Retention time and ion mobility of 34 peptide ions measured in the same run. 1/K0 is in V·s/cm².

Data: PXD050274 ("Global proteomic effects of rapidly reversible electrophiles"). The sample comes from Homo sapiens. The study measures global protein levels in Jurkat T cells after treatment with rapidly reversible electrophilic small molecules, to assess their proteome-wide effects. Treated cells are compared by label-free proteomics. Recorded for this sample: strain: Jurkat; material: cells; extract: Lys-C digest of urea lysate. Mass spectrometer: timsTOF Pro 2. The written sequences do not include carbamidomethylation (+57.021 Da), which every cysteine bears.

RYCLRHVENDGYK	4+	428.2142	16.6	0.762
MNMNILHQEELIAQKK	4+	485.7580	30.1	0.776
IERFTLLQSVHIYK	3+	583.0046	34.6	0.889
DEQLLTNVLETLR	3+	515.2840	38.7	0.839
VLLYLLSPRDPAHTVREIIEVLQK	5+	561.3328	49.5	0.913
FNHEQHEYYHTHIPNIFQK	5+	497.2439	27.0	0.814
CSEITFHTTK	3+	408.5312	20.5	0.744
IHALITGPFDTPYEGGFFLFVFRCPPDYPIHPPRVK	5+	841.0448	48.2	1.050
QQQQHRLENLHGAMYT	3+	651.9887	21.2	0.888
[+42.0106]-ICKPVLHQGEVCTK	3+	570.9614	21.9	0.901
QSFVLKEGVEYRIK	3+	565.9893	27.7	0.854
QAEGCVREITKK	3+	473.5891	14.8	0.728
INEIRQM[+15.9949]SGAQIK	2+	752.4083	18.1	1.001
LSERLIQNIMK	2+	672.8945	31.6	1.005
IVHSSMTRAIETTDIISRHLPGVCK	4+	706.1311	31.4	0.932
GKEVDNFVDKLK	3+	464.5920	25.5	0.787
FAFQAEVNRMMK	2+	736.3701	33.9	1.054
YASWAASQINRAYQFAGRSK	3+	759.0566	32.3	1.001
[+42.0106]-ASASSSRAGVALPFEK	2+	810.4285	32.5	1.110
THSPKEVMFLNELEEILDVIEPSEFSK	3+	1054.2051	56.2	1.086
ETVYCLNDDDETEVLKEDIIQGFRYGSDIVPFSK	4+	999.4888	49.4	1.142
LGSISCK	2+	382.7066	16.8	0.721
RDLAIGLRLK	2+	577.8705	45.3	0.933
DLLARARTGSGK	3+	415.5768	18.8	0.737
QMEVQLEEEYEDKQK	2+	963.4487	26.5	1.197
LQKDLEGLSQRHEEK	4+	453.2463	17.9	0.810
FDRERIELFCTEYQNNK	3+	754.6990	30.1	0.920
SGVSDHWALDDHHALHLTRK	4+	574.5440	24.1	0.837
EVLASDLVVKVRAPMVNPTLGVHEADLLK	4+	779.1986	39.5	1.083
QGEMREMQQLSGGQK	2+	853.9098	21.9	1.087
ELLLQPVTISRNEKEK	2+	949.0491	28.3	1.209
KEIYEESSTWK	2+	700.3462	22.7	0.976
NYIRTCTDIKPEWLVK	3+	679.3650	31.1	0.949
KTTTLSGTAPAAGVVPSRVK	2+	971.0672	22.7	1.192